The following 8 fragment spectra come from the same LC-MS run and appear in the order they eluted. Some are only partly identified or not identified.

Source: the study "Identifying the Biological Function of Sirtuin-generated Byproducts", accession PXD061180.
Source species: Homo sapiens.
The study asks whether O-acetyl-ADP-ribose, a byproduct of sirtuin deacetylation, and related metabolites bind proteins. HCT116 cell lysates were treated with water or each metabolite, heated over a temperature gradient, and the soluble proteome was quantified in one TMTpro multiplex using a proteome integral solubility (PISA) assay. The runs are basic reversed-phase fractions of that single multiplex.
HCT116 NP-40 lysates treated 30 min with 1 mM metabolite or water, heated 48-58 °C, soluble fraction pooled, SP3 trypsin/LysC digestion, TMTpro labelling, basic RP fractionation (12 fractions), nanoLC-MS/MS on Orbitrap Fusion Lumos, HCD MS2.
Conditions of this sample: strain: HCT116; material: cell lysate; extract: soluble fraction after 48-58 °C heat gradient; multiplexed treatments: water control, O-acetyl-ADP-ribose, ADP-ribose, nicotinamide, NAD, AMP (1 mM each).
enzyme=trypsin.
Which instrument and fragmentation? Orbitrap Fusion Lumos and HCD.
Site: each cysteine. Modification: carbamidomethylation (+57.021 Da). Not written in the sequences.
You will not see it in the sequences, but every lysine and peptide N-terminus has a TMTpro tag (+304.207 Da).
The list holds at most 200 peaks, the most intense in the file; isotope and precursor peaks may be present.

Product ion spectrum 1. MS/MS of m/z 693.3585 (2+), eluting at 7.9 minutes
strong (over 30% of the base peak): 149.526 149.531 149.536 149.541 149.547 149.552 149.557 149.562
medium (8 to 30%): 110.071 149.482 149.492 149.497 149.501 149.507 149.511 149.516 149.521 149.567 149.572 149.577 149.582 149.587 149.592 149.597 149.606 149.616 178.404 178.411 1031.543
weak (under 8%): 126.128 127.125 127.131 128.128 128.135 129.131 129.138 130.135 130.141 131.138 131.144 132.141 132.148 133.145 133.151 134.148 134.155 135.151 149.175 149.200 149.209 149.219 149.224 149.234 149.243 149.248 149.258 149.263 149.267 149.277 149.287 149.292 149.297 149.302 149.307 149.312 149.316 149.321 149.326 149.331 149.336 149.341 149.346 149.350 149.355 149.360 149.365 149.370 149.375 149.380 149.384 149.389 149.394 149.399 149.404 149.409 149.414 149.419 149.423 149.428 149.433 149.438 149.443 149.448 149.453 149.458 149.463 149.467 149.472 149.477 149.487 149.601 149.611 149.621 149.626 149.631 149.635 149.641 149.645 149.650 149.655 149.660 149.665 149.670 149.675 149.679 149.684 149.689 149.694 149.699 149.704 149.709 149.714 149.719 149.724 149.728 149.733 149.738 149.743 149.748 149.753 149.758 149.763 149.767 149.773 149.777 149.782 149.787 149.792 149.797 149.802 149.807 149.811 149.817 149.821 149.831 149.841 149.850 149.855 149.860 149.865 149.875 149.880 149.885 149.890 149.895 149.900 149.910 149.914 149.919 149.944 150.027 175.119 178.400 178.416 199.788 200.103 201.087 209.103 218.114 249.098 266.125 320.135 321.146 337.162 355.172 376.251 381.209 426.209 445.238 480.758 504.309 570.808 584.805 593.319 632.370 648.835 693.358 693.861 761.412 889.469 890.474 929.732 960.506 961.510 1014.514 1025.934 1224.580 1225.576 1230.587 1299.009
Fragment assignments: y(2) +QA 218.114 | y(3) +H 355.172 | y(4) +A 426.209 | b(1) +A 376.251 | b(2) +Q 504.309 | b(3) +Q 632.370 | b(4) +E 761.412 | b(5) +Q 889.469 | b(6) +A 960.506 | b(7) +A 1031.543 | b(8)++ +H 584.805 | b(9)++ +Q 648.835 | y(2)-H2O 200.103 | y(2)-NH3 201.087 | y(3)-H2O 337.162 | b(7)-NH3 1014.514 | precursor++ 693.358 | H immonium 110.071 | reporter 126.128 | reporter 127.125 | reporter 127.131 | reporter 128.128 | reporter 128.135 | reporter 129.131 | reporter 129.138 | reporter 130.135 | reporter 130.141 | reporter 131.138 | reporter 131.144 | reporter 132.141 | reporter 132.148 | reporter 133.145 | reporter 133.151 | reporter 134.148 | reporter 134.155 | reporter 135.151 | precursor++ 13C 693.861 | b(5) 13C 890.474 | b(6) 13C 961.510
Best match: AQQEQAAHQA
Estimated probability: 85%
Runners-up: -
Modified residues: only the fixed ones
Elemental formula: C51[13C]7H93N17[15N]2O20
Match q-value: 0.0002
Protein's organism: Homo sapiens
Order not shown by the fragments: none

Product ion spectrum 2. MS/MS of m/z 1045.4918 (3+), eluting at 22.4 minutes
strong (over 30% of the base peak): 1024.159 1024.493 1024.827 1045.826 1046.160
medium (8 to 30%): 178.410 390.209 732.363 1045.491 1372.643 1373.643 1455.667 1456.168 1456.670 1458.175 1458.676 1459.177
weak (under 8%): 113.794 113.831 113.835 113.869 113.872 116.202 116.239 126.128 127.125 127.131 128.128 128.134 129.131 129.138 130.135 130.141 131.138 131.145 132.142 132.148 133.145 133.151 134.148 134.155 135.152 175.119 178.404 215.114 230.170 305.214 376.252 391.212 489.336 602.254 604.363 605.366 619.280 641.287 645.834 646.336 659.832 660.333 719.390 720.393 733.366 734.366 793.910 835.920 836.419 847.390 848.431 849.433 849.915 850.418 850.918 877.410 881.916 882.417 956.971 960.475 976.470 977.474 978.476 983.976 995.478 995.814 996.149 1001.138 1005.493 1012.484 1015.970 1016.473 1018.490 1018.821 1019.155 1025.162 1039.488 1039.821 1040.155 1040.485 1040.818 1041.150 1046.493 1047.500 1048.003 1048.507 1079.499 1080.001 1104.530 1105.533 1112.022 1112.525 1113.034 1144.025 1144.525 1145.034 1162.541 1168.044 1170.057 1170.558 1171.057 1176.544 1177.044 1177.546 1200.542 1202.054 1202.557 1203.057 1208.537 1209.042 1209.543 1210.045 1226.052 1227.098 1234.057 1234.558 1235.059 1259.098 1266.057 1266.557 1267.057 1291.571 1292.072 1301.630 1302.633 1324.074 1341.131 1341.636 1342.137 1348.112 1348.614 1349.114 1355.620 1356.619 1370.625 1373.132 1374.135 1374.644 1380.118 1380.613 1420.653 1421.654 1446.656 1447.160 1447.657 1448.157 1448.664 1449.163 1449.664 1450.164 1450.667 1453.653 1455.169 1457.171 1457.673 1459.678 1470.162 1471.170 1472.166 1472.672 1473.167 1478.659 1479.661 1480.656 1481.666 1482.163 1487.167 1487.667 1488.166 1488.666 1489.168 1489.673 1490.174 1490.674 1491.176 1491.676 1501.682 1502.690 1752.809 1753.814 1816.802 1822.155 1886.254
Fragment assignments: y(1) +R 175.119 | y(4) +SAG 390.209 | y(7) +GGD 619.280 | y(8) +L 732.363 | y(9) +D 847.390 | y(10) +L 960.475 | y(12) +GS 1104.530 | y(15) +PGN 1372.643 | y(16) +E 1501.682 | y(19) +PAM(ox) 1816.802 | y(23)++ 1079.499 | y(24)++ +E 1144.025 | y(25)++ +E 1208.537 | y(26)++ +D 1266.057 | y(28)++ +LD 1380.118 | b(1) +A 376.252 | b(2) +L 489.336 | b(3) +D 604.363 | b(4) +D 719.390 | b(5) +E 848.431 | b(6) +E 977.474 | b(10)++ 659.832 | b(14)++ 881.916 | b(17)++ +PGN 1015.970 | b(21)++ 1202.054 | y(2)-NH3 215.114 | y(7)-NH3 602.254 | y(15)-NH3 1355.620 | y(19)-CH4SO 1752.809 | y(23)-CH4SO++ 1047.500 | y(24)-CH4SO++ 1112.022 | y(25)-CH4SO++ 1176.544 | y(26)-CH4SO++ 1234.057 | y(28)-CH4SO++ 1348.112 | b(10)-NH3 1301.630 | precursor-CH4SO+++ 1024.159 | precursor-H2O+++ 1039.488 | precursor-NH3+++ 1039.821 | precursor+++ 1045.491 | whole tag 305.214 | reporter 126.128 | reporter 127.125 | reporter 127.131 | reporter 128.128 | reporter 128.134 | reporter 129.131 | reporter 129.138 | reporter 130.135 | reporter 130.141 | reporter 131.138 | reporter 131.145 | reporter 132.142 | reporter 132.148 | reporter 133.145 | reporter 133.151 | reporter 134.148 | reporter 134.155 | reporter 135.152 | y(4) 13C 391.212 | b(3) 13C 605.366 | b(10)++ 13C 660.333 | b(4) 13C 720.393 | y(8) 13C 733.366 | y(8) 13C2 734.366 | b(5) 13C 849.433 | b(14)++ 13C 882.417 | b(6) 13C 978.476 | b(17)++ 13C 1016.473 | precursor-CH4SO+++ 13C 1024.493 | precursor-CH4SO+++ 13C2 1024.827 | precursor-CH4SO+++ 13C3 1025.162 | precursor-NH3+++ 13C 1040.155 | precursor-NH3+++ 13C2 1040.485 | precursor-NH3+++ 13C3 1040.818 | precursor+++ 13C 1045.826 | precursor+++ 13C2 1046.160 | precursor+++ 13C3 1046.493 | y(23)-CH4SO++ 13C 1048.003 | y(23)-CH4SO++ 13C2 1048.507 | y(23)++ 13C 1080.001 | y(12) 13C 1105.533 | y(24)-CH4SO++ 13C 1112.525 | y(24)-CH4SO++ 13C2 1113.034 | y(24)++ 13C 1144.525 | y(24)++ 13C2 1145.034 | y(25)-CH4SO++ 13C 1177.044 | y(25)-CH4SO++ 13C2 1177.546 | b(21)++ 13C 1202.557 | b(21)++ 13C2 1203.057 | y(26)-CH4SO++ 13C 1234.558 | y(26)-CH4SO++ 13C2 1235.059 | y(26)++ 13C 1266.557 | y(26)++ 13C2 1267.057 | b(10)-NH3 13C 1302.633 | y(28)-CH4SO++ 13C 1348.614 | y(28)-CH4SO++ 13C2 1349.114 | y(15)-NH3 13C 1356.619 | y(15) 13C 1373.643 | y(15) 13C2 1374.644 | y(28)++ 13C 1380.613 | y(16) 13C 1502.690 | y(19)-CH4SO 13C 1753.814
Best match: ALDDEEAGGRPAM(ox)EPGNGSLDLGGDSAGR
Estimated probability: 98%
Runners-up: -
Modified residues: oxidation on M13
Elemental formula: C120[13C]7H205N37[15N]2O51S
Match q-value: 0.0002
Protein's organism: Homo sapiens
Order not shown by the fragments: A7-R10, P11-M13, P15-N17, G18-S19, G23-D25, S26-G28

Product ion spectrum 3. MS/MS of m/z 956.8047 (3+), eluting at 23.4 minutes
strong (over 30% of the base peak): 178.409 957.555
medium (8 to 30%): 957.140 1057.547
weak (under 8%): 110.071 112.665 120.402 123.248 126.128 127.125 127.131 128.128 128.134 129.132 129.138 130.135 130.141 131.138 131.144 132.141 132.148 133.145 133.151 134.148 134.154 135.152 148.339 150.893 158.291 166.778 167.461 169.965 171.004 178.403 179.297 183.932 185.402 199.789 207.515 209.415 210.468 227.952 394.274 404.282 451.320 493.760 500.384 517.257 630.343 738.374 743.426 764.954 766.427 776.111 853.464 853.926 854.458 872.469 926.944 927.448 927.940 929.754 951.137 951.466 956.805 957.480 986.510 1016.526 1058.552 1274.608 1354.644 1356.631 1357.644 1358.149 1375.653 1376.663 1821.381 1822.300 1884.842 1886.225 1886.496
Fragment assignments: y(1) +K 451.320 | y(4) +GEE 766.427 | y(5) +S 853.464 | y(6) +Y 1016.526 | y(8) +EE 1274.608 | y(9) +T 1375.653 | b(2) +D(-h2o)D 517.257 | b(3) +I 630.343 | b(4) +I 743.426 | b(5) +E 872.469 | b(6) +N 986.510 | b(7) +A 1057.547 | b(14)++ 926.944 | b(11)-H2O++ 738.374 | precursor-NH3+++ 951.137 | precursor+++ 956.805 | H immonium 110.071 | reporter 126.128 | reporter 127.125 | reporter 127.131 | reporter 128.128 | reporter 128.134 | reporter 129.132 | reporter 129.138 | reporter 130.135 | reporter 130.141 | reporter 131.138 | reporter 131.144 | reporter 132.141 | reporter 132.148 | reporter 133.145 | reporter 133.151 | reporter 134.148 | reporter 134.154 | reporter 135.152 | precursor-NH3+++ 13C 951.466 | b(7) 13C 1058.552 | y(9) 13C 1376.663
Best match: D(-h2o)DIIENAPTTHTEEYSGEEK
Estimated probability: 45%
Runners-up: DD(-h2o)IIENAPTTHTEEYSGEEK, probability 45%
Localization is not certain.
Protein's organism: Homo sapiens

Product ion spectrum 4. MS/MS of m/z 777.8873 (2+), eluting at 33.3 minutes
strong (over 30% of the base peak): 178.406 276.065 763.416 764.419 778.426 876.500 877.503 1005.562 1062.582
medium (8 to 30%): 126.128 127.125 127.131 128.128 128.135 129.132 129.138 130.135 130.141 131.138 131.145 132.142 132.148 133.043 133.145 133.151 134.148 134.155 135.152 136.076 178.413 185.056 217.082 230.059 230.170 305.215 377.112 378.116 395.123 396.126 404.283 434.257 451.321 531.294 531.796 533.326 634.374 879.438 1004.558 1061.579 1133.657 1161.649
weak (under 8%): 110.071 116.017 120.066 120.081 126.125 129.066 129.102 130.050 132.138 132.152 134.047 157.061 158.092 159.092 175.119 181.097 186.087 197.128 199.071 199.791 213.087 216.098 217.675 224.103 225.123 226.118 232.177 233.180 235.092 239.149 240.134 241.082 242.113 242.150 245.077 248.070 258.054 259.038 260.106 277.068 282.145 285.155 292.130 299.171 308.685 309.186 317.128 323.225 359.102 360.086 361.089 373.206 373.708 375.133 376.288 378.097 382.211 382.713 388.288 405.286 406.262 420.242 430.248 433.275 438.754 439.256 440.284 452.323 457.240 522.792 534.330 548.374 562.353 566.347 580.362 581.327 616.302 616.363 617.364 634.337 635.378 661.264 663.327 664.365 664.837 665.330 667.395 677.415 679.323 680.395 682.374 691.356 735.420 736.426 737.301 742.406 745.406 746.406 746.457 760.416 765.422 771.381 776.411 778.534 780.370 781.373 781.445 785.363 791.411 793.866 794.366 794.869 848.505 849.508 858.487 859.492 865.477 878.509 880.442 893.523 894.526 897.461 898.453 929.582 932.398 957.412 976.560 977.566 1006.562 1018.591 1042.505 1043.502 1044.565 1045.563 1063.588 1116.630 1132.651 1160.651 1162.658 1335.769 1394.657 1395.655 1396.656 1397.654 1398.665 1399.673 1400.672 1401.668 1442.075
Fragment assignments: y(1) +T 120.066 | y(2) +D 235.092 | y(3) +C 395.123 | b(1) +V 404.283 | b(2) +E 533.326 | b(3) +T 634.374 | b(4) +E 763.416 | b(5) +L 876.500 | b(6) +Q 1004.558 | b(7) +G 1061.579 | b(8) +V 1160.651 | y(2)-H2O 217.082 | y(3)-H2O 377.112 | y(6)-H2O 661.264 | b(3)-H2O 616.363 | b(4)-H2O 745.406 | b(5)-H2O 858.487 | a(1) 376.288 | a(4) 735.420 | a(5) 848.505 | a(6) 976.560 | a(8) 1132.651 | QGV internal 285.155 | LQG internal 299.171 | GVC internal 317.128 | VCD internal 375.133 | C(cam) immonium 133.043 | whole tag 305.215 | reporter 126.125 | reporter 126.128 | reporter 127.125 | reporter 127.131 | reporter 128.128 | reporter 128.135 | reporter 129.132 | reporter 129.138 | reporter 130.135 | reporter 130.141 | reporter 131.138 | reporter 131.145 | reporter 132.138 | reporter 132.142 | reporter 132.148 | reporter 132.152 | reporter 133.145 | reporter 133.151 | reporter 134.148 | reporter 134.155 | reporter 135.152 | C(cam) immonium 13C 134.047 | y(3)-H2O 13C 378.116 | y(3) 13C 396.126 | b(1) 13C 405.286 | b(2) 13C 534.330 | b(3)-H2O 13C 617.364 | b(3) 13C 635.378 | a(4) 13C 736.426 | b(4)-H2O 13C 746.406 | b(4) 13C 764.419 | b(4) 13C2 765.422 | a(5) 13C 849.508 | b(5)-H2O 13C 859.492 | b(5) 13C 877.503 | b(5) 13C2 878.509
Best match: VETELQGVCDT
Estimated probability: 99%
Runners-up: -
Modified residues: only the fixed ones
Elemental formula: C58[13C]7H108N14[15N]2O25S
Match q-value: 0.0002
Protein's organism: Homo sapiens
Order not shown by the fragments: none

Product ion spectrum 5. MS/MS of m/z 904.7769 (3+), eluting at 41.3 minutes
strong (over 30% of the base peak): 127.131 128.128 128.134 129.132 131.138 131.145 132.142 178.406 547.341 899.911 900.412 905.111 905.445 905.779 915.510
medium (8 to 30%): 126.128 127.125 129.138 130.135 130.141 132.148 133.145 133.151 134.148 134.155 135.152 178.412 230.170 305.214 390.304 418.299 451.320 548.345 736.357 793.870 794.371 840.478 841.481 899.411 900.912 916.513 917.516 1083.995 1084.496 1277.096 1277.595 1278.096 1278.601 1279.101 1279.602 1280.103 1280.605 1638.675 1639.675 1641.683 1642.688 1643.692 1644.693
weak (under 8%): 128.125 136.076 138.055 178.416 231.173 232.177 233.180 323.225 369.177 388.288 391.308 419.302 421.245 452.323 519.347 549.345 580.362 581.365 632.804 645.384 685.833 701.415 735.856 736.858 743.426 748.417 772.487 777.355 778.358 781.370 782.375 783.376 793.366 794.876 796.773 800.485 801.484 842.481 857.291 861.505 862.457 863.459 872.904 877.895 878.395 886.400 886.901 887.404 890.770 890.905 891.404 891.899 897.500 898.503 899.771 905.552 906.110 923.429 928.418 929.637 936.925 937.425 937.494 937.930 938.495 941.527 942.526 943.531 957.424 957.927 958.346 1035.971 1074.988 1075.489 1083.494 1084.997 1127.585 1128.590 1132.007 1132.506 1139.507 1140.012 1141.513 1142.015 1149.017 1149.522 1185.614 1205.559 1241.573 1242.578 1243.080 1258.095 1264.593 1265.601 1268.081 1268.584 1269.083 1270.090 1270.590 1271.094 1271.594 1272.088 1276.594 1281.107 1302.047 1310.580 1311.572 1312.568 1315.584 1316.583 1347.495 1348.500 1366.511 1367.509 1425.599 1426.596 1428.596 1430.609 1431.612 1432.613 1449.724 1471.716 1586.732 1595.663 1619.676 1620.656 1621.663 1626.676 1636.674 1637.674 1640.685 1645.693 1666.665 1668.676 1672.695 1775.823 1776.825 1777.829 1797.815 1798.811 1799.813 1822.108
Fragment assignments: y(1) +K 451.320 | y(2) +E 580.362 | y(3) +Y 743.426 | y(4) +P 840.478 | y(5) +T 941.527 | y(10)++ 793.366 | y(12) +PD 1797.815 | y(12)++ 899.411 | y(16)++ 1083.494 | b(1) +I 418.299 | b(2) +E 547.341 | b(4) +PG 701.415 | b(5) +V 800.485 | b(6) +D 915.510 | b(8) +PD 1127.585 | b(9) +D(na) 1264.593 | y(16)-NH3++ 1074.988 | y(17)-NH3++ 1139.507 | b(6)-H2O 897.500 | a(1) 390.304 | a(2) 519.347 | a(5) 772.487 | PGVD internal 369.177 | Y immonium 136.076 | whole tag 305.214 | reporter 126.128 | reporter 127.125 | reporter 127.131 | reporter 128.125 | reporter 128.128 | reporter 128.134 | reporter 129.132 | reporter 129.138 | reporter 130.135 | reporter 130.141 | reporter 131.138 | reporter 131.145 | reporter 132.142 | reporter 132.148 | reporter 133.145 | reporter 133.151 | reporter 134.148 | reporter 134.155 | reporter 135.152 | a(1) 13C 391.308 | b(1) 13C 419.302 | y(1) 13C 452.323 | b(2) 13C 548.345 | b(2) 13C2 549.345 | y(2) 13C 581.365 | b(5) 13C 801.484 | y(4) 13C 841.481 | y(4) 13C2 842.481 | b(6)-H2O 13C 898.503 | b(6) 13C 916.513 | b(6) 13C2 917.516 | y(5) 13C 942.526 | y(5) 13C2 943.531 | y(16)-NH3++ 13C 1075.489 | b(8) 13C 1128.590 | y(17)-NH3++ 13C 1140.012 | b(9) 13C 1265.601
Best match: IEPGVDPDDTYNETPYEK with a sodium ion in place of a proton (+21.982 Da) (unlocalised)
Estimated probability: 90%
Runners-up: -
Protein's organism: Homo sapiens

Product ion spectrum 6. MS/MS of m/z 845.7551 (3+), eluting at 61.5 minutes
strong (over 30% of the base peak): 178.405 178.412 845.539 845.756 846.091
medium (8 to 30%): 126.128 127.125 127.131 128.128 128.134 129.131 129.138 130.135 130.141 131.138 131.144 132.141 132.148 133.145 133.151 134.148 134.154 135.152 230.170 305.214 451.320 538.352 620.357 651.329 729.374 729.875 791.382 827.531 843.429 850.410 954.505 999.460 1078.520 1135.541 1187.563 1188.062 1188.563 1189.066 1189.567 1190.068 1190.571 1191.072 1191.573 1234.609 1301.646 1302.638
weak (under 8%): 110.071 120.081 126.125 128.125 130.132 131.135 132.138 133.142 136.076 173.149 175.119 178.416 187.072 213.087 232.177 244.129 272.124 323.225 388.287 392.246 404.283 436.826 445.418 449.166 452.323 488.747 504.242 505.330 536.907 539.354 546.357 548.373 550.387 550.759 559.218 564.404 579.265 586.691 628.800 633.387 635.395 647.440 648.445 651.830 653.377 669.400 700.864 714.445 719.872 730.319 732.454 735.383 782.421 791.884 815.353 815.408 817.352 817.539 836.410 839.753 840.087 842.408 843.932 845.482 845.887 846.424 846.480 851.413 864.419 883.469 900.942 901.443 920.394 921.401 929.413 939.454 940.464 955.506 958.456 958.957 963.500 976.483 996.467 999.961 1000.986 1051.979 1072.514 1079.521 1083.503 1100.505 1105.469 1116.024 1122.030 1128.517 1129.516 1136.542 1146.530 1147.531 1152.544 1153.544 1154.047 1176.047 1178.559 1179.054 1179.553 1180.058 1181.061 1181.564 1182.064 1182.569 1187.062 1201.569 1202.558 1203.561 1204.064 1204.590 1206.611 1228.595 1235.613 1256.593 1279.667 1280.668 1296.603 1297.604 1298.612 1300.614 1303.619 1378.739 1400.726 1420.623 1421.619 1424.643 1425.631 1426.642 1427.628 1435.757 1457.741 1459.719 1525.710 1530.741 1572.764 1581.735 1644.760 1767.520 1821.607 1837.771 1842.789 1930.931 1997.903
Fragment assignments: y(1) +K 451.320 | y(2) +S 538.352 | y(3) +D 653.377 | y(4) +E 782.421 | y(5) +T 883.469 | y(6) +A 954.505 | y(8) +LD(na) 1204.590 | y(9) +P 1301.646 | y(9)++ 651.329 | y(10) +V 1400.726 | y(10)++ 700.864 | y(11) +G 1457.741 | y(11)++ 729.374 | y(12) +D 1572.764 | y(13)++ +L 843.429 | y(14)++ +D 900.942 | y(15)++ +D 958.456 | y(17)++ +LD 1072.514 | b(1) +S 392.246 | b(2) +L 505.330 | b(3) +D 620.357 | b(4) +D 735.383 | b(5) +D 850.410 | b(6) +L 963.500 | b(7) +D 1078.520 | b(8) +G 1135.541 | b(9) +V 1234.609 | b(16) 1997.903 | y(8)-NH3 1187.563 | a(9) 1206.611 | precursor-H2O+++ 839.753 | precursor+++ 845.756 | DGV internal 272.124 | whole tag 305.214 | reporter 126.125 | reporter 126.128 | reporter 127.125 | reporter 127.131 | reporter 128.125 | reporter 128.128 | reporter 128.134 | reporter 129.131 | reporter 129.138 | reporter 130.132 | reporter 130.135 | reporter 130.141 | reporter 131.135 | reporter 131.138 | reporter 131.144 | reporter 132.138 | reporter 132.141 | reporter 132.148 | reporter 133.142 | reporter 133.145 | reporter 133.151 | reporter 134.148 | reporter 134.154 | reporter 135.152 | y(1) 13C 452.323 | y(2) 13C 539.354 | y(9)++ 13C 651.830 | y(11)++ 13C 729.875 | precursor-H2O+++ 13C 840.087 | y(13)++ 13C 843.932 | precursor+++ 13C 846.091 | precursor+++ 13C2 846.424 | b(5) 13C 851.413 | y(14)++ 13C 901.443 | y(6) 13C 955.506 | y(15)++ 13C 958.957 | b(7) 13C 1079.521 | b(8) 13C 1136.542 | b(9) 13C 1235.613 | y(9) 13C 1302.638
Best match: SLDDDLDGVPLDATEDSK plus a sodium ion in place of a proton (+21.982 Da), site not determined
Estimated probability: 90%
Runners-up: -
Protein's organism: Homo sapiens

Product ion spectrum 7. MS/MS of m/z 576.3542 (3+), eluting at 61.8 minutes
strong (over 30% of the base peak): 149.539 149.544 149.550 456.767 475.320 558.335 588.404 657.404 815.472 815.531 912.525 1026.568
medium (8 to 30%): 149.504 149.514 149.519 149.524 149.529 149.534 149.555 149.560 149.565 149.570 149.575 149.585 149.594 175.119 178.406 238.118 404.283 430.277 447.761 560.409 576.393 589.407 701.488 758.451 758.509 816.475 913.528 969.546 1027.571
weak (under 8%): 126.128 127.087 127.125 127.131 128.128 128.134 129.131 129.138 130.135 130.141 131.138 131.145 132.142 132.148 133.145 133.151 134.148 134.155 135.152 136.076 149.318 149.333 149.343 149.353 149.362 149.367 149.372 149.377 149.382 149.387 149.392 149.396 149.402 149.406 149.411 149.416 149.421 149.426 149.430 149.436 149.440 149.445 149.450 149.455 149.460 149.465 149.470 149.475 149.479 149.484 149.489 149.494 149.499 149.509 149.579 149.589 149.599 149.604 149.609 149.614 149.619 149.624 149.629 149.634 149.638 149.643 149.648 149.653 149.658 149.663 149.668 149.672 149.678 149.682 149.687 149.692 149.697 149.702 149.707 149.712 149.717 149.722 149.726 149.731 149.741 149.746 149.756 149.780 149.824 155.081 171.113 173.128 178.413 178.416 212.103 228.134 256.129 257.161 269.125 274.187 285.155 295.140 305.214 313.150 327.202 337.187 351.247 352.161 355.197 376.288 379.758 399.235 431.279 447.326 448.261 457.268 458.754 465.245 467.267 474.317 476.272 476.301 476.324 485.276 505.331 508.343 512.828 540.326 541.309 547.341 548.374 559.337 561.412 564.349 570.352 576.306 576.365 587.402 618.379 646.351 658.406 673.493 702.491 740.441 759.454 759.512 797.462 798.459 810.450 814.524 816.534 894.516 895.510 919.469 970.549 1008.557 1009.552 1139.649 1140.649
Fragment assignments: y(1) +R 175.119 | y(2) +V 274.187 | y(4) +GV 430.277 | y(5) +Q 558.335 | y(6) +V 657.404 | y(7) +T 758.451 | y(8) +G 815.472 | y(9) +P 912.525 | y(9)++ 456.767 | y(10) +G 969.546 | y(10)++ 485.276 | y(11) +G 1026.568 | y(12) +L 1139.649 | b(1) +V 404.283 | b(2) +A 475.320 | b(3) +I 588.404 | b(4) +L 701.488 | b(5) +G 758.509 | b(6) +G 815.531 | y(2)-NH3 257.161 | y(5)-NH3 541.309 | y(7)-H2O 740.441 | y(8)-H2O 797.462 | y(8)-H2O++ 399.235 | y(9)-H2O 894.516 | y(9)-H2O++ 447.761 | y(10)-H2O++ 476.272 | y(11)-H2O 1008.557 | a(1) 376.288 | a(2) 447.326 | a(3) 560.409 | a(4) 673.493 | precursor-H2O+++ 570.352 | GP-CO internal 127.087 | GP internal 155.081 | LG internal 171.113 | GGP internal 212.103 | VQ internal 228.134 | PGT-H2O internal 238.118 | PGT internal 256.129 | GGPG internal 269.125 | VQG internal 285.155 | GPGT internal 313.150 | PGTV internal 355.197 | whole tag 305.214 | reporter 126.128 | reporter 127.125 | reporter 127.131 | reporter 128.128 | reporter 128.134 | reporter 129.131 | reporter 129.138 | reporter 130.135 | reporter 130.141 | reporter 131.138 | reporter 131.145 | reporter 132.142 | reporter 132.148 | reporter 133.145 | reporter 133.151 | reporter 134.148 | reporter 134.155 | reporter 135.152 | y(4) 13C 431.279 | y(9)-H2O++ 13C 448.261 | y(9)++ 13C 457.268 | b(2) 13C 476.324 | y(5) 13C 559.337 | a(3) 13C 561.412 | b(3) 13C 589.407 | y(6) 13C 658.406 | b(4) 13C 702.491 | y(7) 13C 759.454 | b(5) 13C 759.512 | y(8)-H2O 13C 798.459 | y(8) 13C 816.475 | b(6) 13C 816.534 | y(9) 13C 913.528 | y(10) 13C 970.549 | y(11)-H2O 13C 1009.552 | y(11) 13C 1027.571 | y(12) 13C 1140.649
Best match: VAILGGPGTVQGVVR
Estimated probability: 99%
Runners-up: -
Modified residues: only the fixed ones
Elemental formula: C71[13C]7H136N20[15N]2O21
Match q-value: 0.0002
Protein's organism: Homo sapiens
Order not shown by the fragments: G12-V13

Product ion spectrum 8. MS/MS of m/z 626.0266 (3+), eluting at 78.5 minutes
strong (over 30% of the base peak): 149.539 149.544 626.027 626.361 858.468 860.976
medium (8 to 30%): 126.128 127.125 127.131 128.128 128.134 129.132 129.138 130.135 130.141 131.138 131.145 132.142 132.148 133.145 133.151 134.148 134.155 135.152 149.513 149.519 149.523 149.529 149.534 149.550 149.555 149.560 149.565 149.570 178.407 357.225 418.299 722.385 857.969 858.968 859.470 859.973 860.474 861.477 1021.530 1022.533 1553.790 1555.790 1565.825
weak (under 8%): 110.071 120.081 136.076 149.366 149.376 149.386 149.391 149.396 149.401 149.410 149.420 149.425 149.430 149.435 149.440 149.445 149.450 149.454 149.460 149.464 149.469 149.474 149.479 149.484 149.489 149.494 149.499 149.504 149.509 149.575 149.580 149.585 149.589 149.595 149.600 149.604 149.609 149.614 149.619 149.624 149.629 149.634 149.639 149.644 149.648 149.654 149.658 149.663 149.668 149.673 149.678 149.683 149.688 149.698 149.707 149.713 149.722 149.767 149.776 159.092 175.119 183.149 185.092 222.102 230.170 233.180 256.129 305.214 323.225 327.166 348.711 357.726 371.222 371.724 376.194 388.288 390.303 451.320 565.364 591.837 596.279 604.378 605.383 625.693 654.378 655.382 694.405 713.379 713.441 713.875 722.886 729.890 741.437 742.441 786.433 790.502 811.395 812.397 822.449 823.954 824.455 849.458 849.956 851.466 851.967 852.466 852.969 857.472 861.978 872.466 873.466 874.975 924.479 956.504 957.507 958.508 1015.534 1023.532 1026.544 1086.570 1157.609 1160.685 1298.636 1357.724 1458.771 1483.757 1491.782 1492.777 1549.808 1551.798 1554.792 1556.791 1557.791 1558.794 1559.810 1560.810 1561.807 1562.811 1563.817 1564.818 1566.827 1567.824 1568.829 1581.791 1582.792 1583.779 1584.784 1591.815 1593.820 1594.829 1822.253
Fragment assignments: -
Best match: not identified